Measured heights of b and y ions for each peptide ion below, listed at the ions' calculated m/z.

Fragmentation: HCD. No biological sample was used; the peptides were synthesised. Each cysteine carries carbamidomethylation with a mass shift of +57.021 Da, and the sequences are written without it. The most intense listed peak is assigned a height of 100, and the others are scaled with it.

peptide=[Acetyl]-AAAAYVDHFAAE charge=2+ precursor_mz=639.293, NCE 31
148.060 55 y(1)
185.092 69 b(2)
219.098 43 y(2)
256.129 100 b(3)
327.166 55 b(4)
437.203 3 y(4)
490.230 11 b(5)
574.262 8 y(5)
589.298 3 b(6)
689.289 13 y(6)
841.384 16 b(8)
951.421 30 y(8)
988.452 19 b(9)
1022.458 26 y(9)
1059.489 41 b(10)
1093.495 4 y(10)
1130.526 15 b(11)

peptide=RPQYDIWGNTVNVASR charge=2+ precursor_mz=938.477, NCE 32
175.119 46 y(1)
254.161 15 b(2)
262.151 5 y(2)
333.188 7 y(3)
432.257 7 y(4)
616.296 22 b(10)++
645.368 7 y(6)
660.310 100 b(5)
722.852 5 b(12)++
746.416 5 y(7)
772.386 12 b(13)++
773.394 15 b(6)
860.426 12 y(15)++
917.480 24 y(9)
959.473 15 b(7)
1016.495 10 b(8)
1103.559 15 y(10)
1130.538 12 b(9)
1216.643 95 y(11)
1231.585 10 b(10)
1330.654 12 b(11)
1331.670 17 y(12)
1444.697 12 b(12)
1494.734 7 y(13)
1614.802 5 b(14)
1622.792 7 y(14)
1701.834 12 b(15)
1719.845 27 y(15)

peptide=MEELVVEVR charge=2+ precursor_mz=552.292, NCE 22
175.119 6 y(1)
261.090 85 b(2)
274.187 13 y(2)
390.133 54 b(3)
403.230 30 y(3)
422.250 4 y(7)++
486.772 5 y(8)++
502.298 83 y(4)
503.217 37 b(4)
601.367 76 y(5)
602.285 24 b(5)
701.354 8 b(6)
714.451 49 y(6)
830.396 4 b(7)
843.493 100 y(7)
929.465 2 b(8)
972.536 24 y(8)

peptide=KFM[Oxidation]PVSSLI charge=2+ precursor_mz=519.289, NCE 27
132.102 71 y(1)
245.186 40 y(2)
310.167 16 b(5)++
332.218 3 y(3)
419.250 4 y(4)
423.206 23 b(3)
615.371 18 y(6)
619.327 24 b(5)
706.359 13 b(6)
793.391 100 b(7)
906.475 77 b(8)

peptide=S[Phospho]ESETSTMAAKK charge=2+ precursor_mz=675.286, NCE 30
147.113 41 y(1)
275.208 23 y(2)
297.048 16 b(2)
346.245 16 y(3)
384.080 9 b(3)
417.282 24 y(4)
527.266 64 y(10)++
548.323 13 y(5)
649.370 25 y(6)
736.402 52 y(7)
837.450 100 y(8)
966.492 64 y(9)
1053.525 40 y(10)

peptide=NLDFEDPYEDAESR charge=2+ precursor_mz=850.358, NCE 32
175.119 3 y(1)
228.134 36 b(2)
262.151 10 y(2)
343.161 21 b(3)
391.194 2 y(3)
462.231 16 y(4)
483.712 4 y(8)++
490.230 3 b(4)
577.258 9 y(5)
619.272 2 b(5)
706.300 6 y(6)
869.364 5 y(7)
966.416 100 y(8)
1081.443 21 y(9)
1210.486 14 y(10)
1357.554 13 y(11)
1472.581 15 y(12)

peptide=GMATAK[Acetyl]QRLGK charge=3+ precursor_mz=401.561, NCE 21
189.069 9 b(2)
260.106 2 b(3)
386.245 3 y(6)++
421.764 10 y(7)++
472.288 25 y(8)++
507.806 100 y(9)++
601.378 2 y(5)
771.484 2 y(6)
842.521 2 y(7)

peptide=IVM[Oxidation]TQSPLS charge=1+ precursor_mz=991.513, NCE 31
213.160 29 b(2)
316.187 56 y(3)
360.195 100 b(3)
403.219 27 y(4)
461.243 28 b(4)
589.301 12 b(5)
676.333 35 b(6)

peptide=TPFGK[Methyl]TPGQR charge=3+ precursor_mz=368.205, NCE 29
175.119 5 y(1)
199.108 3 b(2)
229.130 3 y(4)++
350.709 3 y(6)++
360.199 4 y(3)
379.219 32 y(7)++
452.754 100 y(8)++
457.252 25 y(4)
501.280 21 y(9)++
545.308 1 b(5)
558.299 12 y(5)
700.410 1 y(6)
757.432 6 y(7)
904.500 2 y(8)

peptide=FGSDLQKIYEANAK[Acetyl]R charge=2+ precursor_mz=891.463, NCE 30
175.119 12 y(1)
205.097 3 b(2)
292.129 3 b(3)
345.224 3 y(2)
407.156 17 b(4)
416.262 5 y(3)
520.240 11 b(5)
530.305 8 y(4)
567.817 3 y(9)++
601.342 20 y(5)
631.846 3 y(10)++
648.299 14 b(6)
688.388 9 y(11)++
730.384 22 y(6)
745.902 8 y(12)++
776.394 9 b(7)
789.418 9 y(13)++
817.928 9 y(14)++
889.478 26 b(8)
893.448 100 y(7)
1006.532 74 y(8)
1052.541 4 b(9)
1134.627 51 y(9)
1262.685 18 y(10)
1375.769 3 y(11)

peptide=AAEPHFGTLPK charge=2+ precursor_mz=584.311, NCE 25
143.081 17 b(2)
147.113 1 y(1)
244.166 28 y(2)
272.124 10 b(3)
357.250 2 y(3)
400.227 8 y(7)++
448.753 100 y(8)++
506.236 3 b(5)
513.274 13 y(9)++
515.319 6 y(5)
548.793 7 y(10)++
653.304 3 b(6)
662.387 9 y(6)
799.446 5 y(7)
811.373 3 b(8)
896.499 37 y(8)
924.457 17 b(9)
1025.542 3 y(9)

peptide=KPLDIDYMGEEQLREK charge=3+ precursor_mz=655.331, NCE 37
147.113 9 y(1)
226.155 8 b(2)
276.155 2 y(2)
339.239 3 b(3)
432.257 16 y(3)
454.266 8 b(4)
494.757 7 y(8)++
517.255 2 b(9)++
545.341 27 y(4)
560.277 6 y(9)++
567.350 8 b(5)
641.808 6 y(10)++
673.399 31 y(5)
682.377 48 b(6)
699.322 7 y(11)++
755.864 7 y(12)++
802.442 41 y(6)
813.377 8 y(13)++
845.440 46 b(7)
869.919 3 y(14)++
918.446 11 y(15)++
931.484 17 y(7)
976.481 5 b(8)
988.506 100 y(8)
1033.502 6 b(9)
1119.546 29 y(9)
1162.545 3 b(10)
1282.610 17 y(10)
1397.637 17 y(11)
1510.721 6 y(12)
1625.748 3 y(13)
1738.832 2 y(14)

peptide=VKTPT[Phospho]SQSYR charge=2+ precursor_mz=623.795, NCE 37
175.119 33 y(1)
228.171 100 b(2)
329.218 45 b(3)
338.182 14 y(2)
425.214 18 y(3)
459.689 24 y(7)++
553.273 19 y(4)
640.305 60 y(5)